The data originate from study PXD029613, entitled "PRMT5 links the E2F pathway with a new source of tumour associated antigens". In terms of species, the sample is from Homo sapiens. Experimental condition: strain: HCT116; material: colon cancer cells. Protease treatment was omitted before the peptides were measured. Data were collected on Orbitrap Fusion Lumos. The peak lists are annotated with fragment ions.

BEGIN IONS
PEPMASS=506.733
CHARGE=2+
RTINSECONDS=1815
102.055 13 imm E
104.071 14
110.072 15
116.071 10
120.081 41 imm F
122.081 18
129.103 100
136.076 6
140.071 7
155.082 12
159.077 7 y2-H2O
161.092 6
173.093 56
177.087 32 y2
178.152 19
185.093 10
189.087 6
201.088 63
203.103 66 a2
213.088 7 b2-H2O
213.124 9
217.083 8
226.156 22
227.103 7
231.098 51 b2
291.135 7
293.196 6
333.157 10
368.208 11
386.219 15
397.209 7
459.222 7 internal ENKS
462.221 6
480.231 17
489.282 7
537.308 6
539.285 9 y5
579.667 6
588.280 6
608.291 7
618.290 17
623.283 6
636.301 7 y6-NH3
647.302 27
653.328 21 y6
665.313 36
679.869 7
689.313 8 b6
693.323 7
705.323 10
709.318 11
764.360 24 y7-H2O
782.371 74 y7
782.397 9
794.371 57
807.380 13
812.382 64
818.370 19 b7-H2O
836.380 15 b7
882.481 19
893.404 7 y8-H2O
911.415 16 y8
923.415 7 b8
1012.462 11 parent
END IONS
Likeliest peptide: TEENKSFSA (high, 99%)
Chemical formula: C42H65N11O18; Monoisotopic mass: 1011.4509 Da; Cleavages seen: 7 of 8; From protein: Serine protease FAM111B (FAM111B, Q6SJ93); Residues: 6-14; Protein's organism: Homo sapiens; Order not fixed by the main ion series: K5-S6